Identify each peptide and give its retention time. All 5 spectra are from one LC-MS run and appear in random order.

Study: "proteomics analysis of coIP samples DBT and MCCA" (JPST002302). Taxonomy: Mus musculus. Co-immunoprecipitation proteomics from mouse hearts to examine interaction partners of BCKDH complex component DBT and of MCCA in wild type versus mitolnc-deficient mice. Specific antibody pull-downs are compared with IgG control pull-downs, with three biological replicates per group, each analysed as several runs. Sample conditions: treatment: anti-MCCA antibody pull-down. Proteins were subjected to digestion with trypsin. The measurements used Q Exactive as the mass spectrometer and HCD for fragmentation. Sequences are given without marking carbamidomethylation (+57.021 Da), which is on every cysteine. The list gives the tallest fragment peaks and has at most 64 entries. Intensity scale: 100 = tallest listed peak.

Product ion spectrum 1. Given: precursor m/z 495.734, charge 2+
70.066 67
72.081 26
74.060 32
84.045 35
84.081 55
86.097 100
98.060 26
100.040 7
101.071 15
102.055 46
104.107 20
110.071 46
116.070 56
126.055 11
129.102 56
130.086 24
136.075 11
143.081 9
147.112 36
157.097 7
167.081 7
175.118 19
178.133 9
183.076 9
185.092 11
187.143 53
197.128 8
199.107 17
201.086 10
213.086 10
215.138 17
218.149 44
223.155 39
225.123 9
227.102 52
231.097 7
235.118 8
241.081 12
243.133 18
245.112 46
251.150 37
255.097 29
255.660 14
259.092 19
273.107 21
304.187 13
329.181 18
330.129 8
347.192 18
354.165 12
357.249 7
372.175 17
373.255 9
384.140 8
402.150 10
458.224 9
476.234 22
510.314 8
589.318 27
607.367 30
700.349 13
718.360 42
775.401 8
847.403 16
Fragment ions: y1 +K = 147.112, y2 +A = 218.149, y3 +E = 347.192, y4 +E = 476.234, y5 +L = 589.318, y6 +E = 718.360, y7 +E = 847.403, b2 +[Acetyl]-TE = 273.107, b3 +E = 402.150, y1-H2O = 129.102, y1-NH3 = 130.086, y3-H2O = 329.181, y4-H2O = 458.224, y6-H2O = 700.349, b2-H2O = 255.097, b3-H2O = 384.140, a1 = 116.070, a2 = 245.112, internal EEA = 330.129, internal EEL-H2O = 354.165, internal EEL = 372.175, T immonium = 74.060, E-H2O immonium = 84.045, K-NH3 immonium = 84.081, L/I immonium = 86.097, E immonium = 102.055
Sequences that fit:
1) [Acetyl]-TEELEEAK (probable)
Eluted at 10.5 min

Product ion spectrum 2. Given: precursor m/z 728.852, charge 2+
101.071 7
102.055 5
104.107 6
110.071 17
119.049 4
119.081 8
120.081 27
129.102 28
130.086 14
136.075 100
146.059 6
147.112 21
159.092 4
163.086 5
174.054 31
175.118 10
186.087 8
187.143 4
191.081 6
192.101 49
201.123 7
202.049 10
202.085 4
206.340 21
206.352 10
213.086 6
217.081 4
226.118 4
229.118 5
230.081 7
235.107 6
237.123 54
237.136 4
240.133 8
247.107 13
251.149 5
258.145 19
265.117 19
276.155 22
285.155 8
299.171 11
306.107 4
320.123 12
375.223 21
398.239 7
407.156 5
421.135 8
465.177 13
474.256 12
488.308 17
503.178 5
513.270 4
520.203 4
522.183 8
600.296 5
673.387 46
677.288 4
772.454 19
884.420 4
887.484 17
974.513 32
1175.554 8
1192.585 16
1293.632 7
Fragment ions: y1 +K = 147.112, y2 +E = 276.155, y3 +V = 375.223, y4 +L = 488.308, y6 +GQ = 673.387, y7 +V = 772.454, y8 +D = 887.484, y9 +S = 974.513, y10 +W[Dioxidation] = 1192.585, y11 +T = 1293.632, b2 +YT = 265.117, y1-H2O = 129.102, y1-NH3 = 130.086, y2-H2O = 258.145, y10-NH3 = 1175.554, b2-H2O = 247.107, b3-H2O = 465.177, a2 = 237.123, internal GQ = 186.087, internal VE-CO = 201.123, internal VE = 229.118, internal VGQ = 285.155, internal GQL = 299.171, internal W[Dioxidation]S = 306.107, internal TW[Dioxidation] = 320.123, internal VGQL = 398.239, internal TW[Dioxidation]S = 407.156, internal W[Dioxidation]SD = 421.135, internal W[Dioxidation]SDV = 520.203, internal TW[Dioxidation]SD = 522.183, Q immonium = 101.071, E immonium = 102.055, Y immonium = 136.075, W immonium = 159.092
Sequences that fit:
1) YTW[Dioxidation]SDVGQLVEK (probable)
Eluted at 24.4 min

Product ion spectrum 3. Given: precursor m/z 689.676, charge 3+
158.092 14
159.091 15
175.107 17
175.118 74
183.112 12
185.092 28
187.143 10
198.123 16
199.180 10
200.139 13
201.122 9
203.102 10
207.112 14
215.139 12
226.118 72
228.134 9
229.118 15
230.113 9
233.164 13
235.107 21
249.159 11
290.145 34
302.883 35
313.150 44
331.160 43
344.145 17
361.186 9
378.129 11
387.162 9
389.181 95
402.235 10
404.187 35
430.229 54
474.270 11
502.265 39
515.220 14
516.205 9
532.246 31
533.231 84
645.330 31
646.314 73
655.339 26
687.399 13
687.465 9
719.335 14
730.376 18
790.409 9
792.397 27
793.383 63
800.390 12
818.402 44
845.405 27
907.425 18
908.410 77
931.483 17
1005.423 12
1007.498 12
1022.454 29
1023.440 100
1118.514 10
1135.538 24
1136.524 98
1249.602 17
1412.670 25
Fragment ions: y1 +R = 175.118, y2 +D = 290.145, y3 +N = 404.187, y4 +Q[Deamidated] = 533.231, y5 +I = 646.314, y6 +F = 793.383, y7 +D = 908.410, y8 +D = 1023.440, y9 +L = 1136.524, y10 +I = 1249.602, y11 +Y = 1412.670, b2 +TT = 203.102, b3 +Q = 331.160, b4 +V = 430.229, b6 +PQ = 655.339, b7 +Y = 818.402, b8 +I = 931.483, y1-NH3 = 158.092, y3-NH3 = 387.162, y4-H2O = 515.220, y4-NH3 = 516.205, y8-H2O = 1005.423, y9-H2O = 1118.514, b2-H2O = 185.092, b3-H2O = 313.150, b7-H2O = 800.390, a2 = 175.107, a4 = 402.235, a7 = 790.409, internal PQ-CO = 198.123, internal QV-CO = 200.139, internal LD-CO = 201.122, internal PQ = 226.118, internal QV = 228.134, internal LD = 229.118, internal TQ = 230.113, internal LDD = 344.145, internal DDF = 378.129, internal PQY = 389.181, internal PQYI = 502.265, internal PQYILD = 730.376
Sequences that fit:
1) TTQVPQYILDDFIQ[Deamidated]NDR (probable)
Eluted at 35.0 min

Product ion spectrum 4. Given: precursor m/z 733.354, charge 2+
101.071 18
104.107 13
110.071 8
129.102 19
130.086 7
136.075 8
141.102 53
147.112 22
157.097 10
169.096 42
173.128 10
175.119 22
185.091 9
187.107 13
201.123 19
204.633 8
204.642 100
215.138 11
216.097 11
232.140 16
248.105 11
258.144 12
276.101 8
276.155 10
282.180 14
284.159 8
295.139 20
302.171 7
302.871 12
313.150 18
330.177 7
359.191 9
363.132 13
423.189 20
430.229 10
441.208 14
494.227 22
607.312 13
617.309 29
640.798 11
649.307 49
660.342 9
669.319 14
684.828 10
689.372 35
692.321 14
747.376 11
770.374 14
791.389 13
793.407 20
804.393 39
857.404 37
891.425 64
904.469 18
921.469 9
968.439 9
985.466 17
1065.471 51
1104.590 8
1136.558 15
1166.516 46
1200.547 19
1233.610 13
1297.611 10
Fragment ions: y1 +K = 147.112, y2 +E = 276.155, y3 +M[Oxidation] = 423.189, y4 +A = 494.227, y5 +L = 607.312, y6 +Y = 770.374, y7 +S = 857.404, y8 +Q = 985.466, y10 +SQ = 1200.547, y11 +P = 1297.611, y11^2 = 649.307, y12^2 +A = 684.828, b2 +PA = 169.096, y1-H2O = 129.102, y1-NH3 = 130.086, y2-H2O = 258.144, y3-CH4SO = 359.191, y4-CH4SO = 430.229, y7-CH4SO = 793.407, y8-CH4SO = 921.469, y8-NH3 = 968.439, y10-CH4SO = 1136.558, y11-CH4SO = 1233.610, y11-CH4SO^2 = 617.309, y11-NH3^2 = 640.798, a2 = 141.102, internal PSQ-H2O = 295.139, internal PSQ = 313.150, internal PSQQ = 441.208, Q immonium = 101.071, Y immonium = 136.075
Sequences that fit:
1) PAPSQQSYLAM[Oxidation]EK (secure)
Eluted at 12.2 min

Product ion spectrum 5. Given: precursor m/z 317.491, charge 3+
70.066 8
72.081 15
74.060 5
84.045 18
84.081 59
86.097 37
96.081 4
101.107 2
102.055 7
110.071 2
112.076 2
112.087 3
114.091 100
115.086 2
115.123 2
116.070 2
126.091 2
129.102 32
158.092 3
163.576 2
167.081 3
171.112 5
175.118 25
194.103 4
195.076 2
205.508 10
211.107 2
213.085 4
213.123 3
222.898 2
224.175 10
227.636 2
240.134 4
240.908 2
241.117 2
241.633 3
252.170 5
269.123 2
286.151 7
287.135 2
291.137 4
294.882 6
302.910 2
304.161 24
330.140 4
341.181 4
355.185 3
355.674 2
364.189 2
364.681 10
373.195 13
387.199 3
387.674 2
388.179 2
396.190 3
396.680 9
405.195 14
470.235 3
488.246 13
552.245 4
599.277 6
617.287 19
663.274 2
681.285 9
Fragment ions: y1 +R = 175.118, y2 +E = 304.161, y4 +M[Oxidation]T = 552.245, y5 +E = 681.285, y6^2 +K = 405.195, y1-NH3 = 158.092, y2-H2O = 286.151, y2-NH3 = 287.135, y3-H2O = 387.199, y3-NH3 = 388.179, y3-H2O^2 = 194.103, y4-CH4SO = 488.246, y5-CH4SO = 617.287, y5-H2O = 663.274, y6-CH4SO^2 = 373.195, y6-H2O^2 = 396.190, y6-NH3^2 = 396.680, b2-H2O = 252.170, a1 = 114.091, V immonium = 72.081, T immonium = 74.060, E-H2O immonium = 84.045, K-NH3 immonium = 84.081, K immonium = 101.107, E immonium = 102.055, R-NH3 immonium = 112.087
Sequences that fit:
1) [Acetyl]-VKEM[Oxidation]TER (probable)
Eluted at 5.1 min